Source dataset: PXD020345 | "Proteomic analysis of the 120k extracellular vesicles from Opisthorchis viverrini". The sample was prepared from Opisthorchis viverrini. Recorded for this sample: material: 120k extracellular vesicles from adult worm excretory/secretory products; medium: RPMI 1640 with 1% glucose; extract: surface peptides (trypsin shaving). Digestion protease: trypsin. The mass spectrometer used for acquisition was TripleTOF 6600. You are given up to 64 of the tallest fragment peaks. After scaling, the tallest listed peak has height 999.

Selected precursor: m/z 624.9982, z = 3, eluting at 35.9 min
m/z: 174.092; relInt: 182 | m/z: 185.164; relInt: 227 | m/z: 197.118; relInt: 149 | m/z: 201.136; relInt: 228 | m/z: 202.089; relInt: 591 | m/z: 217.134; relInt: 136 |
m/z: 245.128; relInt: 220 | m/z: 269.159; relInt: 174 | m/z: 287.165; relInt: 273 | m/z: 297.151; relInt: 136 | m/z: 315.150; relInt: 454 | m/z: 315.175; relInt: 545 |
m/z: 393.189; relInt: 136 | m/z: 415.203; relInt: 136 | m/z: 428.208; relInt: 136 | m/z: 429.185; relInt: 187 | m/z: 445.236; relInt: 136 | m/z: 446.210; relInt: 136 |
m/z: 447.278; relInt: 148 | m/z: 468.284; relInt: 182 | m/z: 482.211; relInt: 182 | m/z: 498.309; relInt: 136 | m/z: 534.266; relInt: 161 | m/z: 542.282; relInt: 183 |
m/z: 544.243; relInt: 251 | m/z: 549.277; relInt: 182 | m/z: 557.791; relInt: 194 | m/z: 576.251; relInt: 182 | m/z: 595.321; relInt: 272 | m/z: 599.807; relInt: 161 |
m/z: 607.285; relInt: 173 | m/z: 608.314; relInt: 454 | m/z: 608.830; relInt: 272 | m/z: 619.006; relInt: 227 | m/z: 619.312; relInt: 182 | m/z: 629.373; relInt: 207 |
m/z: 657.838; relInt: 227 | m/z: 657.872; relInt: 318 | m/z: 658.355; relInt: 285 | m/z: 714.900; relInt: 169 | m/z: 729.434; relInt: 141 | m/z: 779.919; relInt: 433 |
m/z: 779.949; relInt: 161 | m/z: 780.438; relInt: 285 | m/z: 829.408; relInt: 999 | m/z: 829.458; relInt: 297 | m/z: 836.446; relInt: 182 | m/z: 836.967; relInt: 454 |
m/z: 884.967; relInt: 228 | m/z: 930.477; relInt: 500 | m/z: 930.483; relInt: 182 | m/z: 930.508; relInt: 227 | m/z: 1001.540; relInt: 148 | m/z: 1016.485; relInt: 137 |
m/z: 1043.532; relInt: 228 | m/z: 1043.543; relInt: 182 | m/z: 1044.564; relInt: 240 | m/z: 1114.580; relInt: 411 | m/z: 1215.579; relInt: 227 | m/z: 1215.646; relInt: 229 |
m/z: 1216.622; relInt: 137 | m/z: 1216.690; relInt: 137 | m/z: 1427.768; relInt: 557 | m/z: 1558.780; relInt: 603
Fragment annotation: 482.211 = y4 | 829.408 = y7 +PHI | 415.203 = y7^2 | 930.477 = y8 +T | 1043.543 = y9 +L | 1114.580 = y10 +A | 557.791 = y10^2 | 1215.646 = y11 +T | 608.314 = y11^2 | 657.838 = y12^2 +V | 1427.768 = y13 +L | 779.919 = y14^2 +M | 836.446 = y15^2 +L | 446.210 = b4 | 658.355 = b6 +LV | 1044.564 = b10 | 549.277 = y10-NH3^2 | 599.807 = y11-NH3^2 | 297.151 = b3-H2O | 429.185 = b4-NH3 | 287.165 = a3 | 619.006 = p-H2O^3 | 619.312 = p-NH3^3
Best match: NSLMLVTALTPHIGYDK (very high)
Precursor mass error: -4.7 ppm
Cleavages seen: 10 of 16
Taxon: Opisthorchis viverrini
Precursor neutral mass: 1871.973 Da